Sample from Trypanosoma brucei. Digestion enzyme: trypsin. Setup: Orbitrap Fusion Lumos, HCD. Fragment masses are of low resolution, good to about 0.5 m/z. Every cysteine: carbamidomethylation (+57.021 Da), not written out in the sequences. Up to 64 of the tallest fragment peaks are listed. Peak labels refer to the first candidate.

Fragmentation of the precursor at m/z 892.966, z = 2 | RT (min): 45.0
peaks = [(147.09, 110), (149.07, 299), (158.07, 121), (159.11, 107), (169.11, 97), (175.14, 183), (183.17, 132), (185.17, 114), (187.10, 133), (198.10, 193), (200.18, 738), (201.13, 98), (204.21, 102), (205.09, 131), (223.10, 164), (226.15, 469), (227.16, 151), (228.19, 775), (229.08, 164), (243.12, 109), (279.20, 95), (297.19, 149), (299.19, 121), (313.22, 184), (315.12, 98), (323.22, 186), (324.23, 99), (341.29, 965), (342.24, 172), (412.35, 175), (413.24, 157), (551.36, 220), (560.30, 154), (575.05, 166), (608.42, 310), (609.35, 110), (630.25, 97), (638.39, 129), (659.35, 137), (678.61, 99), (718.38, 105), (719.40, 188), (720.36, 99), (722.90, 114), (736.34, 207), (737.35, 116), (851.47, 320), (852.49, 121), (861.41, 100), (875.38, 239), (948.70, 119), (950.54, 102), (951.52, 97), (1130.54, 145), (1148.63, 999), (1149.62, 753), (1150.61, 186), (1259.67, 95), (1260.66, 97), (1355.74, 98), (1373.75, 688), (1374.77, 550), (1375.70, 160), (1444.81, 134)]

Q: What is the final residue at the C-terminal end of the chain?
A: Lysine [K].

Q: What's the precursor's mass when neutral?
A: 1783.917 Da, where the mass equals 2 times (m/z − 1.00728).

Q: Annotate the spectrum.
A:
mz,ion
147.09,y1 +K
204.21,y2 +G
551.36,y5 +PYS
608.42,y6 +G
736.34,y7 +Q
851.47,y8 +D
950.54,y9 +V
1148.63,y11 +PT
575.05,y11^2
1373.75,y13 +PQ
1444.81,y14 +A
722.90,y14^2
228.19,b2 +NL
341.29,b3 +L
412.35,b4 +A
718.38,y7-H2O
719.40,y7-NH3
1259.67,y12-NH3
1355.74,y13-H2O
323.22,b3-H2O
200.18,a2
313.22,a3
609.35,y6 isotope
720.36,y7-NH3 isotope
737.35,y7 isotope
852.49,y8 isotope
1149.62,y11 isotope
1374.77,y13 isotope

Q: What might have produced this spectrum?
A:
  NLLAPQPTVDQGPYSGK, almost certain

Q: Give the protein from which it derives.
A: Enkurin domain-containing protein (TB927.1.990, Q4GZB9), residues 8 to 24.

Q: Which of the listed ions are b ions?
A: b2, b3 and b4.

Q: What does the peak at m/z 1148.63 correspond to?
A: The ion y11 gives the peak at m/z 1148.63; it corresponds to the last 11 residues (PTVDQGPYSGK), charge 1+.

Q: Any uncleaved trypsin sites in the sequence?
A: No, none.